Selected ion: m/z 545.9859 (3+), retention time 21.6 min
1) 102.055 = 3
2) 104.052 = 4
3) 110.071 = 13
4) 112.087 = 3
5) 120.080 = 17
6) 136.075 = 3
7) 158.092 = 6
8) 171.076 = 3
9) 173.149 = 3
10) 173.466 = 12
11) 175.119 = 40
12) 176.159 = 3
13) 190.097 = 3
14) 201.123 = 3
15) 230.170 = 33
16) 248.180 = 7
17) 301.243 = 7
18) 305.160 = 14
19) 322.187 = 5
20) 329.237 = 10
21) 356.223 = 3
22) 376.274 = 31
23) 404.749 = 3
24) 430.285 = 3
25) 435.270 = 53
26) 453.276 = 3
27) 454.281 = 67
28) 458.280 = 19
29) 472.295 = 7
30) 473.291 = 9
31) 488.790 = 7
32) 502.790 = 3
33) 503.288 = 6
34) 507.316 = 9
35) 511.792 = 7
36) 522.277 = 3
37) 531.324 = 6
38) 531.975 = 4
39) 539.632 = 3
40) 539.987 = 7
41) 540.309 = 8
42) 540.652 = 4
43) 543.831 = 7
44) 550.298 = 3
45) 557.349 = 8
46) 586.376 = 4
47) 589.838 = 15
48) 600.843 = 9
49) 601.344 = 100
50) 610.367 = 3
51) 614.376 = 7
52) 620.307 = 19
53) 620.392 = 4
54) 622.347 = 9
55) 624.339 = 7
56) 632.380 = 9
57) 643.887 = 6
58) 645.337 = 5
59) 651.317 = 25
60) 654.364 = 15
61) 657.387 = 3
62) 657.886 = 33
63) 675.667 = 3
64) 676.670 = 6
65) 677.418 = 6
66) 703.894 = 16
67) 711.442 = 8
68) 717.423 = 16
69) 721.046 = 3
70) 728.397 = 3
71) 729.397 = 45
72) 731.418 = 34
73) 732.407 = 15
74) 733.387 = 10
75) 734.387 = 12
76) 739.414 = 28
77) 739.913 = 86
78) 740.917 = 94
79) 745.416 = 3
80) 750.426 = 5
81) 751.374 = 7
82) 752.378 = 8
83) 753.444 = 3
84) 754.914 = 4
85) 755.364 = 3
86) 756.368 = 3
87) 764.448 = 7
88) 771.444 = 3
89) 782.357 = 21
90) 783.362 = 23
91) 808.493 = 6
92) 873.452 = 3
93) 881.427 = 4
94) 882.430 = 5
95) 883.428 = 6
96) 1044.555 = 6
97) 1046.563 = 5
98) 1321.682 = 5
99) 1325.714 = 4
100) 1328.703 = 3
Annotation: 175.12 [y1], 322.19 [y2], 435.27 [y3], 550.30 [y4], 454.28 [y5 2+], 511.79 [y6 2+], 540.31 [y7 2+], 589.84 [y8 2+], 654.36 [y9 2+], 329.24 [b1], 458.28 [b2], 557.35 [b3], 614.38 [b4], 729.40 [b5], 543.83 [b6 2+], 601.34 [b7 2+], 657.89 [b8 2+], 731.42 [b9 2+], 158.09 [y1-NH3], 305.16 [y2-NH3], 502.79 [y6-H2O 2+], 301.24 [a1], 430.29 [a2], 586.38 [a4], 539.99 [prec-H2O 3+], 473.29 [internal N[+0.9840]K[+229.1629]], 645.34 [internal GN[+0.9840]K[+229.1629]D], 102.06 [E immonium], 112.09 [R-NH3 immonium], 120.08 [F immonium], 230.17 [whole tag]
Peptide call: [+229.1629]-VEVGN[+0.9840]K[+229.1629]DLFR
How sure: 99%
Mods: a TMT 6/10/11-plex tag on the N-terminus, deamidation on N5 and a TMT 6/10/11-plex tag on K6 | Theoretical neutral mass: 1634.9398 Da | Error: -2.4 ppm | Share of listed intensity explained: 47% | Bonds covered: 9 of 9 | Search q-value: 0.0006 | From protein: Phosphoacetylglucosamine mutase (CTHT_0052760, G0SDR9) | Protein positions: 466-475 | Measured neutral mass: 1634.936 Da

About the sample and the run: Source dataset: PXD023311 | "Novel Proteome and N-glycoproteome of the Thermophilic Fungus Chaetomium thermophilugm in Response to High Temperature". Biological source: Thermochaetoides thermophila. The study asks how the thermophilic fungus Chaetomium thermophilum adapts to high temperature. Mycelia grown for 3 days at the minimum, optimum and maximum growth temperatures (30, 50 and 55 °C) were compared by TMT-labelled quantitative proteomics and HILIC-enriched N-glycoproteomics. Recorded for this sample: strain: CGMCC 3.17990; material: mycelium; medium: CCM medium; time: 3 days growth; temperature: 30, 50 and 55 °C mixed in one TMT set; fraction: 2. For digestion, trypsin was used. MS/MS on Q Exactive Plus, fragmentation by HCD.